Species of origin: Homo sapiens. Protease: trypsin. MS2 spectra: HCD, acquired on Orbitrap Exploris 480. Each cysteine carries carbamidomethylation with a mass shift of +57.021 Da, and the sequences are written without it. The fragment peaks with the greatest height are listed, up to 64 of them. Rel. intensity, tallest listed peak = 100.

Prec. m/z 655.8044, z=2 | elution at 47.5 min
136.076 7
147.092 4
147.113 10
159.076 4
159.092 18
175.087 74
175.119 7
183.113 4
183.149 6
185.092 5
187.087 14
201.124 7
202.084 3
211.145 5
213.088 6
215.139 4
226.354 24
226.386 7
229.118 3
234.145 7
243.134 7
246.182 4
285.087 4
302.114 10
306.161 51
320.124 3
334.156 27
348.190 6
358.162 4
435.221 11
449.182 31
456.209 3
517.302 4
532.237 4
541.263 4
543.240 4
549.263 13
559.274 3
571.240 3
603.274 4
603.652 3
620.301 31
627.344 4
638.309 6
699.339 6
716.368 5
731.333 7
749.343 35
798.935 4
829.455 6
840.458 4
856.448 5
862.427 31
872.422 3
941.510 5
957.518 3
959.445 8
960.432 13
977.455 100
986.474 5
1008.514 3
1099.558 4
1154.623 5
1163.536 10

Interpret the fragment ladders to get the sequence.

Precursor m/z 655.8044, charge 2+, neutral mass 1309.594 Da.

The y-ion series, read from the C-terminus, with a start of 19.018 (water plus a proton):
y1 147.113: +128.095 = K
y2 234.145: +87.032 = S
y3 348.190: +114.045 = N
y4 435.221: +87.031 = S
y5 549.263: +114.042 = N
y6 620.301: +71.038 = A
y7 749.343: +129.042 = E
y8 862.427: +113.084 = L/I
y9 977.455: +115.028 = D
y10 1163.536: +186.081 = W
Gap between the last y ion and the whole peptide (MH+): 147.07 = F

The b-ion series, read from the N-terminus, with a start of 1.007 (one proton):
b2 334.156: +333.149 = tentatively F + W, order unknown
b3 449.182: +115.026 = D

matched_peptide = FWDLEANSNSK; calculated_mass = 1309.594 Da. The masses do not tell L from I, so that choice is not read from the ladders.

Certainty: confident
What each peak is: 977.46 y9, 306.16 a2, 749.34 y7, 620.30 y6, 449.18 b3, 862.43 y8, 334.16 b2, 159.09 imm W, 549.26 y5, 960.43 y9-NH3, 435.22 y4, 302.11 WD internal, 1163.54 y10, 147.11 y1, 959.45 y9-H2O, 243.13 LE internal, 234.15 y2, 201.12 DL-CO internal, 731.33 y7-H2O, 348.19 y3, 215.14 LE-CO internal, 532.24 y5-NH3, 603.27 y6-NH3, 358.16 DLE internal, 229.12 DL internal, 202.08 NS internal